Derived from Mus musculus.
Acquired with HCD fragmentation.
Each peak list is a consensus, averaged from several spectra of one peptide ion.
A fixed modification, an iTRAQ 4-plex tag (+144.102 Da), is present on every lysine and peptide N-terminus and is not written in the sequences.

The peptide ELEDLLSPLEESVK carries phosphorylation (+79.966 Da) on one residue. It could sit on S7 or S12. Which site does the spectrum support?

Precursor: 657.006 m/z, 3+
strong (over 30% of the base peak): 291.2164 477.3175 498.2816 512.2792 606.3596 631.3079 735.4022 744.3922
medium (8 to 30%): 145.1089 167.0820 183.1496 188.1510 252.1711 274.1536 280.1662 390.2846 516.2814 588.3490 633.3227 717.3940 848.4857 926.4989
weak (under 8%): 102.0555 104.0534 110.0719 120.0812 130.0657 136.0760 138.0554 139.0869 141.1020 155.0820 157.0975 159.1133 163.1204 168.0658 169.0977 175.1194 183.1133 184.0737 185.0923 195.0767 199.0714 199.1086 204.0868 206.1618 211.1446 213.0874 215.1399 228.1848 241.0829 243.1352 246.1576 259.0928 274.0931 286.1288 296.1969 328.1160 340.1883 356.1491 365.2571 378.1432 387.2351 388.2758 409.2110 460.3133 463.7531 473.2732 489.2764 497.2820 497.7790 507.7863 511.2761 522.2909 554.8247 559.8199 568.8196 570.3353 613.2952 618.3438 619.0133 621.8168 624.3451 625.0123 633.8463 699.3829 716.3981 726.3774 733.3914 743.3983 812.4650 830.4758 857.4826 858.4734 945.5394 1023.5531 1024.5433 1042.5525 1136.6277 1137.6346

Localized to S7: ELEDLLS(ph)PLEESVK. For y3 at 477.3175, y4 at 606.3596 and y5 at 735.4022, S7 gives a match and placement on S12 gives none.

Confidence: 99%
Annotation: 102.0555 is imm. E, 145.1089 is intact tag, 183.1496 is int. PL-CO, 211.1446 is int. PL, 215.1399 is int. LE-CO, 241.0829 is int. EE-H2O, 243.1352 is int. LE, 246.1576 is a1, 259.0928 is int. EE, 274.1536 is b1, 291.2164 is y1, 340.1883 is int. PLE, 378.1432 is int. LS(ph)P, 387.2351 is b2, 390.2846 is y2, 473.2732 is y7 2+, 477.3175 is y3, 507.7863 is y8-H3PO4 2+, 516.2814 is b3, 588.3490 is y4-H2O, 606.3596 is y4, 624.3451 is parent-H3PO4 3+, 631.3079 is b4, 716.3981 is a5, 717.3940 is y5-H2O, 726.3774 is b5-H2O, 735.4022 is y5, 744.3922 is b5, 830.4758 is y6-H2O, 848.4857 is y6, 857.4826 is b6, 858.4734 is b6 iso1, 926.4989 is b7-H3PO4, 945.5394 is y7, 1023.5531 is b8-H3PO4, 1024.5433 is b8-H3PO4 iso1, 1136.6277 is b9-H3PO4, 1137.6346 is b9-H3PO4 iso1